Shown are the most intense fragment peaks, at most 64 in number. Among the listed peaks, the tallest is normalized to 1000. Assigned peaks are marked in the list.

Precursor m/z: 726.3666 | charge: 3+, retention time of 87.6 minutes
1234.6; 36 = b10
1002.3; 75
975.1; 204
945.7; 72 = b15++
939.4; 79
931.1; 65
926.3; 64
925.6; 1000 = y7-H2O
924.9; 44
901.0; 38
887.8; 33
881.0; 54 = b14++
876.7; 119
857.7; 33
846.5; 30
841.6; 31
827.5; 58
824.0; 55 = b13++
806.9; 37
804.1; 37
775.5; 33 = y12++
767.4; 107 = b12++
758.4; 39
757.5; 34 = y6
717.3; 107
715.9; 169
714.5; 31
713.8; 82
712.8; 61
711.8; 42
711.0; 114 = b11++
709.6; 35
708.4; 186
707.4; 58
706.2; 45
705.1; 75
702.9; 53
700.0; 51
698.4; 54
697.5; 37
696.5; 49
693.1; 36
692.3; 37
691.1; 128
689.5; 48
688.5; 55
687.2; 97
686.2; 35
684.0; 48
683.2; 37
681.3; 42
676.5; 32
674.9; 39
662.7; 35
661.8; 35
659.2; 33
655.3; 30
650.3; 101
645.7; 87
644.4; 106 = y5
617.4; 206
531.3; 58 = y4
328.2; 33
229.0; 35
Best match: (cam)-LEQAEKGYEEWLLNEIR [uncertain, 60%]; alternatively LE(cam)QAEKGYEEWLLNEIR [outside chance, 10%]
Localization is not certain.
Observed mass: 2176.078 Da

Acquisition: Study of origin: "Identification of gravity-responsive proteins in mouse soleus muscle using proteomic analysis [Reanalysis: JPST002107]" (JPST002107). Species of origin: Mus musculus. The protein sample was treated with trypsin for digestion. Run on LTQ Orbitrap Elite, fragmented with CID. Fragment m/z values are accurate only to about 0.5.